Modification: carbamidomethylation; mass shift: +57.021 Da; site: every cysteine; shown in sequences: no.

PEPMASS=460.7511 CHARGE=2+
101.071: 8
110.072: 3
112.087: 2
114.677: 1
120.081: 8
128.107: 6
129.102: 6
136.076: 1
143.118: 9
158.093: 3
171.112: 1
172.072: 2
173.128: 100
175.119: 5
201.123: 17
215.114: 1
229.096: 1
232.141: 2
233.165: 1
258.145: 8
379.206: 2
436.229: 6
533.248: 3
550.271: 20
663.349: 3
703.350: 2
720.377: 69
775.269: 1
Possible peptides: {"TVGINGFGR": "confident"}
Modifications: none | Elemental formula: C40H65N13O12 | Calculated mass: 919.4876 Da | Mass error: +0.1 ppm | Intensity explained: 90% | Order not fixed by the main ion series: T1-V2
Labelled peaks:
101.071: 8 (?)
110.072: 3 (?)
112.087: 2 (imm(R-NH3))
114.677: 1 (?)
120.081: 8 (imm(F))
128.107: 6 (?)
129.102: 6 (?)
136.076: 1 (?)
143.118: 9 (int GI-CO)
158.093: 3 (y1-NH3)
171.112: 1 (int GI)
172.072: 2 (int NG)
173.128: 100 (a2)
175.119: 5 (y1)
201.123: 17 (b2)
215.114: 1 (y2-NH3)
229.096: 1 (?)
232.141: 2 (y2)
233.165: 1 (?)
258.145: 8 (b3)
379.206: 2 (y3)
436.229: 6 (y4)
533.248: 3 (y5-NH3)
550.271: 20 (y5)
663.349: 3 (y6)
703.350: 2 (y7-NH3)
720.377: 69 (y7)
775.269: 1 (?)

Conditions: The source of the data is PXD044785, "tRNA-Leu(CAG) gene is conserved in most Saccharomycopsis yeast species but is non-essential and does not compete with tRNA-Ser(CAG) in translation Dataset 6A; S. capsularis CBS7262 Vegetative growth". Organism(s): Saccharomycopsis capsularis. Recorded for this sample: strain: CBS7262; material: cells; time: vegetative growth, 3 days; medium: YPD agar. Digestion was done with trypsin. The measurements were made on Q Exactive. Peaks come from MaxQuant's processed lists, in which most multiply charged fragments are given as 1+.